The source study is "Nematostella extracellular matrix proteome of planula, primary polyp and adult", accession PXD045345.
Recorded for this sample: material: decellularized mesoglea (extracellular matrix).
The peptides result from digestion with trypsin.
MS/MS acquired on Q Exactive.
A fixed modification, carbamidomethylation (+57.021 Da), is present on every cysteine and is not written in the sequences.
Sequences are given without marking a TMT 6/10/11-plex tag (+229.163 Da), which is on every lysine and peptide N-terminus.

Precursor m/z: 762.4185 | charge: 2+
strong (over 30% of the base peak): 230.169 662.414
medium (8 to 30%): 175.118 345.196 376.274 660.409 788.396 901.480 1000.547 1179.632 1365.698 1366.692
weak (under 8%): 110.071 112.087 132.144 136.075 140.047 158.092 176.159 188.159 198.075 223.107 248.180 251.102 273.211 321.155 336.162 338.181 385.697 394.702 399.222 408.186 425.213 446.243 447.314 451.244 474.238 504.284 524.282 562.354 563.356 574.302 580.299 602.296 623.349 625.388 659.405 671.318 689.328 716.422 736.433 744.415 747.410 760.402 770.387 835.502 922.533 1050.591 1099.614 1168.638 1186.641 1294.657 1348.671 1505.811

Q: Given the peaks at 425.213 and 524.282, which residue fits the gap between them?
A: Taking the difference yields 99.069, in agreement with valine (V), residue mass 99.068.

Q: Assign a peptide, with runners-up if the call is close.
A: DEQSVLVVSYR
Assignment confidence: 99%
Other contenders: n/a

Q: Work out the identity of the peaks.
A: 230.169 -> tag ion; 175.118 -> y1; 901.480 -> b6; 788.396 -> b5; 1000.547 -> b7; 1179.632 -> y10; 345.196 -> b1; 689.328 -> b4; 1050.591 -> y9; 136.075 -> Y immonium; 474.238 -> b2; 408.186 -> y3-NH3; 922.533 -> y8; 321.155 -> y2-NH3; 158.092 -> y1-NH3; 602.296 -> b3; 736.433 -> y6; 1099.614 -> b8; 425.213 -> y3; 446.243 -> a2; 835.502 -> y7; 671.318 -> b4-H2O; 524.282 -> y4; 338.181 -> y2; 623.349 -> y5; 112.087 -> R-NH3 immonium; 1168.638 -> b9-H2O; 760.402 -> a5; 770.387 -> b5-H2O; 1186.641 -> b9; 574.302 -> a3

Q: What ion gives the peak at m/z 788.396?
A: The annotation at m/z 788.396 is b5, which stands for the first 5 residues (DEQSV), charge 1+.

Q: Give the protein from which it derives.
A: PAN2-PAN3 deadenylation complex subunit PAN3 (PAN3, A7SCD7), residues 453 to 463.

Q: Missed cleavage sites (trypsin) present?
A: Missed sites: 0.